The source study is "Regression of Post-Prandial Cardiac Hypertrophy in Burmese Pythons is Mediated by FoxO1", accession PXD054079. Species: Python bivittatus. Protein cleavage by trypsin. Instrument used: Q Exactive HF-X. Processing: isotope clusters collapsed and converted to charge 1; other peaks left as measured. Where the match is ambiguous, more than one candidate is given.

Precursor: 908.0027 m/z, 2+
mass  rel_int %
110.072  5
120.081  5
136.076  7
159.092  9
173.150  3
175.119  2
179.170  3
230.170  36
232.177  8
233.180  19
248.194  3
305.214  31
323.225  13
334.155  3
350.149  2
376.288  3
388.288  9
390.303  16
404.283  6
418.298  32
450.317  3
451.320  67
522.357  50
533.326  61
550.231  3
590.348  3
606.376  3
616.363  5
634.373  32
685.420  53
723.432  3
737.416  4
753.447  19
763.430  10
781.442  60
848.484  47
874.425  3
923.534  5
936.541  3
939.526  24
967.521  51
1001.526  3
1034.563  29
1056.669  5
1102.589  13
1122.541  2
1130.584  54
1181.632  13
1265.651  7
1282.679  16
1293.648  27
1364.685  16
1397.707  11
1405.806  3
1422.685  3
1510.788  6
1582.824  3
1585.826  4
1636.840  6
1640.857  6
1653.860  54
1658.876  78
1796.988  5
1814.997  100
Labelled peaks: 1814.997 [precursor] | 451.320 [y1] | 533.326 [b2] | 781.442 [b4] | 1130.584 [b6] | 685.420 [y3] | 967.521 [b5] | 522.357 [y2] | 848.484 [y4] | 418.298 [b1] | 634.373 [b3] | 305.214 [tag ion] | 1034.563 [y5] | 1293.648 [b7] | 939.526 [a5] | 753.447 [a4] | 390.303 [a1] | 1282.679 [y7] | 1364.685 [b8] | 1102.589 [a6] | 1181.632 [y6] | 1397.707 [y8] | 763.430 [b4-18] | 159.092 [W immonium] | 136.076 [Y immonium] | 1265.651 [y7-17] | 120.081 [F immonium] | 616.363 [b3-18] | 606.376 [a3] | 550.231 [internal-DTFW] | 334.155 [internal-FW] | 350.149 [internal-WY]
Candidates:
- (+304.21)-LDTFWYYAK(+304.21) | 99%
Formula: C77[13C]14H129N13[15N]4O21
Source protein: ATP synthase subunit g (ATP5MG, A0A9F2NVN1)
Precursor neutral mass: 1813.991 Da
Order not shown by the fragments: none